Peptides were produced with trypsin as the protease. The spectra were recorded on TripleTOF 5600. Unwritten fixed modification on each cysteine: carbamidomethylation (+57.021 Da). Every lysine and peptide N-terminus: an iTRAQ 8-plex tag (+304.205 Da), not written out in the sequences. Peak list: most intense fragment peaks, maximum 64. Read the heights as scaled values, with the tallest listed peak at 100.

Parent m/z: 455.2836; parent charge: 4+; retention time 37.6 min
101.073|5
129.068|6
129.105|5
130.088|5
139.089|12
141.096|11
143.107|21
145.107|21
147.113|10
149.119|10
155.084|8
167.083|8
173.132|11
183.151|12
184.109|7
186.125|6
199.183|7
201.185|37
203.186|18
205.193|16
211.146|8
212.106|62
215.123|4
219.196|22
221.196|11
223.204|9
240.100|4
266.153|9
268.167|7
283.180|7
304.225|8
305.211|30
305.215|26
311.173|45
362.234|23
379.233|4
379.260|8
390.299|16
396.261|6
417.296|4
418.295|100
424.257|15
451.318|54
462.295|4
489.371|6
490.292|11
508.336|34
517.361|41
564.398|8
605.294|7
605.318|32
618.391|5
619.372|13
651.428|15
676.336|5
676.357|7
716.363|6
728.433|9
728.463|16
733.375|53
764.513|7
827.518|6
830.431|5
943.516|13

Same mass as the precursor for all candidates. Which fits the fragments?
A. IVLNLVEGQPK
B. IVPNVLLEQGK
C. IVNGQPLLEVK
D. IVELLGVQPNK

Option B.

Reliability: very strong
Annotation:
* 305.211 = whole tag
* 390.299 = a1
* 418.295 = b1
* 424.257 = int. PNVL
* 451.318 = y1
* 489.371 = a2
* 508.336 = y2
* 517.361 = b2
* 619.372 = y3-17
* 728.463 = b4
* 827.518 = b5